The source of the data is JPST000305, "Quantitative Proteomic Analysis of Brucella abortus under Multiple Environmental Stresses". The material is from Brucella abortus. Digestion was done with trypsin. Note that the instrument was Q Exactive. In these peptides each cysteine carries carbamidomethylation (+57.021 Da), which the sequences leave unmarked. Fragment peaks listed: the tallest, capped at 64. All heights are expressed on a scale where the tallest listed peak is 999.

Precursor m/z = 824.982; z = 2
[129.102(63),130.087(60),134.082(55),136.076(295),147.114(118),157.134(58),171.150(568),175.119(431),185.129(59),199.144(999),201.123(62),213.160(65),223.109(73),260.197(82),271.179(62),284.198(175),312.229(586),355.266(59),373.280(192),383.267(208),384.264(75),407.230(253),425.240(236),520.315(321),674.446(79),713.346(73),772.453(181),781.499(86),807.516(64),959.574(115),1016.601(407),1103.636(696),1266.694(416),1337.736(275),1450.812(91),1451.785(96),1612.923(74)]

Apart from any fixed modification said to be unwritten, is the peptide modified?
The answer is no.

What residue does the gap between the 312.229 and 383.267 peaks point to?
The step is 71.038; alanine (A) has residue mass 71.037 and matches it.

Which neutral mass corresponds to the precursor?
It comes to 1647.949 Da, via (m/z − 1.00728) × 2.

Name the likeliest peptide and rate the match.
{"VVLAYSGGLDTSIILK": "99%"}

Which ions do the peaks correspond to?
ion	m/z
y1-H2O	129.10
y1-NH3	130.09
Imm-Y	136.08
y1	147.11
internal LA-CO	157.13
a2	171.15
internal LA	185.13
b2	199.14
internal SI	201.12
internal VL	213.16
y2	260.20
internal VLA	284.20
b3	312.23
y3	373.28
b4	383.27
y6	674.45
y7-NH3	772.45
y9	959.57
y10	1016.60
y11	1103.64
y12	1266.69
y13	1337.74
y14	1450.81

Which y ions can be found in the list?
y1, y2, y3, y6, y9, y10, y11, y12, y13 and y14.

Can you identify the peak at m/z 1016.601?
What appears at m/z 1016.601 is y10, namely the last 10 residues (GGLDTSIILK), charge 1+.

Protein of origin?
Argininosuccinate synthase (argG, Q57FU2), residues 10 to 25.

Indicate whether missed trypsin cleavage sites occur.
No missed sites.